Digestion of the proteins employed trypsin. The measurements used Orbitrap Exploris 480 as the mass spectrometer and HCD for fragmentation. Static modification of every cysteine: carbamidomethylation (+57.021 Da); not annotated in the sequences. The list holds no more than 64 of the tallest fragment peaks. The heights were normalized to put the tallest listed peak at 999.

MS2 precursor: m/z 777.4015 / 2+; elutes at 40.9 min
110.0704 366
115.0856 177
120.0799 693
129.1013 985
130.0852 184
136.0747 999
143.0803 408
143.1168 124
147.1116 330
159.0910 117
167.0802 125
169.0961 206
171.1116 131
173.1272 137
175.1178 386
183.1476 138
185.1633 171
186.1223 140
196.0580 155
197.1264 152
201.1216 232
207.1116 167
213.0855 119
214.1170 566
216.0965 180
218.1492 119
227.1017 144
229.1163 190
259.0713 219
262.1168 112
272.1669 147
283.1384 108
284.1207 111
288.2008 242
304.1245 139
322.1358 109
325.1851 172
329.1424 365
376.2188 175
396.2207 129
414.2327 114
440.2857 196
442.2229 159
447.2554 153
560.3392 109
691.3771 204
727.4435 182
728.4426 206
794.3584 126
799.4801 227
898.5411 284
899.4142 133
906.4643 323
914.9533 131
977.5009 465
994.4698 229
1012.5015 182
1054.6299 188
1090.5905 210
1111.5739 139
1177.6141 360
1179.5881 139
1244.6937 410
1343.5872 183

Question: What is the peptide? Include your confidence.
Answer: AAAYSLASQMLAGTAK - secure, 99%

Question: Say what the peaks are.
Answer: 147.1116 y1 | 218.1492 y2 | 376.2188 y4 | 447.2554 y5 | 560.3392 y6 | 691.3771 y7 | 906.4643 y9 | 977.5009 y10 | 1090.5905 y11 | 1177.6141 y12 | 143.0803 b2 | 214.1170 b3 | 994.4698 b10 | 129.1013 y1-H2O | 130.0852 y1-NH3 | 201.1216 y2-NH3 | 115.0856 a2 | 186.1223 a3 | 322.1358 AYS internal | 136.0747 imm(Y)

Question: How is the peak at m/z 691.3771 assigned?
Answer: m/z 691.3771 represents y7, namely the last 7 residues (MLAGTAK), charge 1+.

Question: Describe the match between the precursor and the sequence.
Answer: Against the calculated m/z of 777.4032, the error is -2.2 ppm.